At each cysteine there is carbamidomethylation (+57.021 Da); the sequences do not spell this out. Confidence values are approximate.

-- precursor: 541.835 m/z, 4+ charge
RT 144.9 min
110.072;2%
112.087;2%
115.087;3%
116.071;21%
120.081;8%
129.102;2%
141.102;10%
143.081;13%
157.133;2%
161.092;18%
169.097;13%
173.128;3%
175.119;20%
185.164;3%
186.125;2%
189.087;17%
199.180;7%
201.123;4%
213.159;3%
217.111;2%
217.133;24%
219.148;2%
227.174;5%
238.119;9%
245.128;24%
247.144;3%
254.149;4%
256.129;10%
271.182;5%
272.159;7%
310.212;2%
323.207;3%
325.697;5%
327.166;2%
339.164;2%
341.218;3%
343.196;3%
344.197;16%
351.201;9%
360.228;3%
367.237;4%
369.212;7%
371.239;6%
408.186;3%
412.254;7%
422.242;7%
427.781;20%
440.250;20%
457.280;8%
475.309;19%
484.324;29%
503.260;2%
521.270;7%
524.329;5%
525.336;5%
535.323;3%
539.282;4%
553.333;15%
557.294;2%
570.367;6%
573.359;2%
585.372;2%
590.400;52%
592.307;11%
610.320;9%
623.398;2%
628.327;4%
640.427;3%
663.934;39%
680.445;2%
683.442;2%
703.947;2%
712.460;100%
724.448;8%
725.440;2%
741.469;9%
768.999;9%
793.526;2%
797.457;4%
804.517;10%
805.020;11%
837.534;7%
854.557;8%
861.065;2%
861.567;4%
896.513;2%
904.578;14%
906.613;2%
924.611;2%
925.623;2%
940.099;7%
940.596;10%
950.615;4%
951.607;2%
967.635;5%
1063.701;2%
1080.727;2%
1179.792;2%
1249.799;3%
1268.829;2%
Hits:
1. STPASLALPFVLILTVPLRR (secure, 99%)
PTMs: none | Calculated monoisotopic mass: 2163.3143 Da | Backbone bonds with an ion: 16 of 19 | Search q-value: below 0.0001 | Precursor neutral mass: 2163.311 Da | Order not shown by the fragments: S1-T2, P17-R19
What each peak is:
m/z 112.087: immonium R-NH3
m/z 120.081: immonium F
m/z 141.102: int. PA-CO
m/z 161.092: a2
m/z 169.097: int. PA
m/z 173.128: int. SL-CO
m/z 175.119: y1
m/z 185.164: int. VL-CO
m/z 189.087: b2
m/z 199.180: int. LI-CO
m/z 201.123: int. SL
m/z 213.159: int. VL
m/z 217.133: int. PF-CO
m/z 219.148: int. FV-CO
m/z 227.174: int. LI
m/z 238.119: int. PAS-H2O
m/z 245.128: int. PF
m/z 247.144: int. FV
m/z 254.149: int. ASL-H2O
m/z 256.129: int. PAS
m/z 271.182: y4²⁺
m/z 272.159: int. ASL
m/z 310.212: int. VPL
m/z 339.164: b4-H2O
m/z 343.196: int. ASLA
m/z 344.197: int. PFV
m/z 360.228: int. FVL
m/z 369.212: int. PASL
m/z 371.239: y6²⁺
m/z 427.781: y7²⁺
m/z 440.250: int. PASLA
m/z 457.280: int. LPFV
m/z 475.309: y12³⁺
m/z 484.324: y8²⁺
m/z 524.329: y4-NH3
m/z 539.282: b6-H2O
m/z 553.333: int. PASLAL
m/z 557.294: b6
m/z 570.367: int. PFVLI
m/z 590.400: y10²⁺
m/z 610.320: b7-H2O
m/z 623.398: y5-NH3
m/z 628.327: b7
m/z 640.427: y5
m/z 663.934: y11²⁺
m/z 703.947: y12-NH3²⁺
m/z 712.460: y12²⁺
m/z 724.448: y6-NH3
m/z 741.469: y6
m/z 768.999: y13²⁺
m/z 804.517: y14²⁺
m/z 805.020: y14²⁺ M+1
m/z 837.534: y7-NH3
m/z 854.557: y7
m/z 861.065: y15²⁺
m/z 904.578: y16²⁺
m/z 940.099: y17²⁺
m/z 940.596: y17²⁺ M+1
m/z 950.615: y8-NH3
m/z 967.635: y8
m/z 1063.701: y9-NH3
m/z 1080.727: y9
m/z 1179.792: y10

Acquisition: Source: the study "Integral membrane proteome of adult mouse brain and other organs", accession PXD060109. Species: Mus musculus. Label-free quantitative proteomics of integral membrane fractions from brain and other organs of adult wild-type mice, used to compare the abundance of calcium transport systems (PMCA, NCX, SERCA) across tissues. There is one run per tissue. Conditions of this sample: genotype: wild type; material: lung; extract: integral membrane fraction (carbonate-extracted); time: adult. The proteins underwent trypsin digestion.